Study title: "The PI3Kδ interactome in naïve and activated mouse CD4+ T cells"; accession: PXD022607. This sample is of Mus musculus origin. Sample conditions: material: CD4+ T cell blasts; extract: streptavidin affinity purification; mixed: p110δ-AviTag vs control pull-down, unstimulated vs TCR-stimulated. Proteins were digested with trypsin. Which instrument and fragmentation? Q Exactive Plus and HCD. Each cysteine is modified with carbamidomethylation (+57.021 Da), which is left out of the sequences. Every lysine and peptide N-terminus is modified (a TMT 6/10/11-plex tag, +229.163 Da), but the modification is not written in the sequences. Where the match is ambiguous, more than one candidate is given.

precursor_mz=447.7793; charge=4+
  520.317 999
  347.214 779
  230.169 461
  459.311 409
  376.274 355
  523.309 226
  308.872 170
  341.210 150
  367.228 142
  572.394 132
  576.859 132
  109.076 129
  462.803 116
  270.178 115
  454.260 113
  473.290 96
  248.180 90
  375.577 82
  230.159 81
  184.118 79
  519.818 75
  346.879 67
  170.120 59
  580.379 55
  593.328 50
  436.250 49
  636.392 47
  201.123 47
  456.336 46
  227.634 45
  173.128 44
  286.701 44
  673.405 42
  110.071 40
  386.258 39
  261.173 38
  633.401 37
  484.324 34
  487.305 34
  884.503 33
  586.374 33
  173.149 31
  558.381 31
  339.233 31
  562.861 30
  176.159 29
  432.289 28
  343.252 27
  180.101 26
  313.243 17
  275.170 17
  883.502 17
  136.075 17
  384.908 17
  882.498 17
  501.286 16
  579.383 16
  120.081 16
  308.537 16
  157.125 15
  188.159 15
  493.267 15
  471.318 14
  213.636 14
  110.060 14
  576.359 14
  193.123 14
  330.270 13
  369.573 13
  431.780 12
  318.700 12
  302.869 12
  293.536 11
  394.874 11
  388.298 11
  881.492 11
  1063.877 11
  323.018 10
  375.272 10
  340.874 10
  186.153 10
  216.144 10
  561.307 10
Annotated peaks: y1 376.274 | y2 523.309 | y3 636.392 | y3++ 318.700 | b1 367.228 | b1++ 184.118 | b2 454.260 | b2++ 227.634 | b4++ 462.803 | b4+++ 308.872 | b5++ 520.317 | b5+++ 347.214 | b6++ 576.859 | b6+++ 384.908 | b7++ 633.401 | y2-CH4SO 459.311 | y3-CH4SO 572.394 | y3-CH4SO++ 286.701 | b2-H2O 436.250 | b3-H2O++ 275.170 | a1 339.233 | p-CH4SO++++ 431.780 | int SL-CO 173.128 | int SL 201.123 | int KD 473.290 | int SLK 558.381 | int LKD 586.374 | int SLKD 673.405 | imm H 110.071 | whole tag 230.169
Likeliest peptide: HSLKDILM(ox)K
Confidence: near certain, 99%
Calculated mass: 1787.0948 Da
Error: -3.7 ppm
Share of listed intensity explained: 73%
Protein match: PHD finger protein 3 (Phf3, B2RQG2)
Residues: 912-920
Organism: Mus musculus
Neutral mass: 1787.088 Da
Order not shown by the fragments: L3-K4